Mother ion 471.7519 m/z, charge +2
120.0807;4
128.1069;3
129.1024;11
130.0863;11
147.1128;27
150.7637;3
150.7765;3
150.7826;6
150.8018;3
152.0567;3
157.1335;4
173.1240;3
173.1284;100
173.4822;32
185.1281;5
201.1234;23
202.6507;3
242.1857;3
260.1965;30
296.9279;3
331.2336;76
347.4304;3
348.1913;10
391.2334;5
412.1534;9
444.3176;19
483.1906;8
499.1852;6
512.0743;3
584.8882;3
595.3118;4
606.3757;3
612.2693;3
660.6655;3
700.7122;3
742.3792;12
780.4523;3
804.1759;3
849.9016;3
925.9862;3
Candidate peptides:
1. TVFC(triox)IALK, probability 0.90
Modifications: trioxidation on C4
Molecular formula: C42H71N9O13S
Calculated monoisotopic mass: 941.4892 Da
Mass error: +0.0 ppm
Precursor neutral mass: 941.489 Da
Assigned peaks: immonium F at 120.0807, y1-H2O at 129.1024, y1-NH3 at 130.0863, y1 at 147.1128, int IA-CO at 157.1335, a2 at 173.1284, int IA at 185.1281, b2 at 201.1234, y2-H2O at 242.1857, y2 at 260.1965, y3 at 331.2336, b3 at 348.1913, int FC(triox)I at 412.1534, y4 at 444.3176, int FC(triox)IA at 483.1906, b4 at 499.1852, y5 at 595.3118, b5 at 612.2693, y6 at 742.3792

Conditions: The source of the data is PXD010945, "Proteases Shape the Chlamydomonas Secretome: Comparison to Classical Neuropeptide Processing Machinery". The sample was sourced from Chlamydomonas reinhardtii. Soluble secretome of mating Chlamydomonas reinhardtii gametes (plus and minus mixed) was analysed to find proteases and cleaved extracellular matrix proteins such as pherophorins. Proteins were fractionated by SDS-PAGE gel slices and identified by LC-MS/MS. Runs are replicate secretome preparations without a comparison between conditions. Conditions of this sample: material: soluble secretome of mating gametes; extract: SDS-PAGE gel slice, tryptic digest. Proteolysis: trypsin. Setup: Orbitrap Fusion, HCD.